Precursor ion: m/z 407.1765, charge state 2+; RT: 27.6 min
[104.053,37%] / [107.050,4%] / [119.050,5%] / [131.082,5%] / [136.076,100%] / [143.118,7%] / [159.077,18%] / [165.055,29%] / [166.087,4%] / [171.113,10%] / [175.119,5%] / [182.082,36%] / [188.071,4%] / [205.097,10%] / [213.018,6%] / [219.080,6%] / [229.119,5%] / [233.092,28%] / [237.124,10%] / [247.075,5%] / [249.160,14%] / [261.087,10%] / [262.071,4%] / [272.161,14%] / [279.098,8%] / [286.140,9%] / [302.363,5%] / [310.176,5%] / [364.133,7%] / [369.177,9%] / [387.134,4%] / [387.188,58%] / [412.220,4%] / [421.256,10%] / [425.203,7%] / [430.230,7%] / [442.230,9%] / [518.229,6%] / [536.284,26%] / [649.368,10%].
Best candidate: TGLDMNY (0.98)
Mods: none
Molecular formula: C34H52N8O13S
Error: +1.2 ppm
Backbone bonds with an ion: 5 of 6
Explained peaks: 104.053 = immonium M | 131.082 = a2 | 136.076 = immonium Y | 143.118 = internal GL-CO | 159.077 = b2 | 171.113 = internal GL | 182.082 = y1 | 219.080 = internal DM-CO | 229.119 = internal LD | 247.075 = internal DM | 272.161 = b3 | 279.098 = y2-NH3 | 286.140 = internal GLD | 369.177 = b4-H2O | 387.188 = b4 | 518.229 = b5

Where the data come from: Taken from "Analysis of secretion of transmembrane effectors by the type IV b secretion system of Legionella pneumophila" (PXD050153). The specimen is from Legionella pneumophila. The peptides come from proteins digested with trypsin. Fragmentation was carried out by HCD, with Q Exactive as the instrument.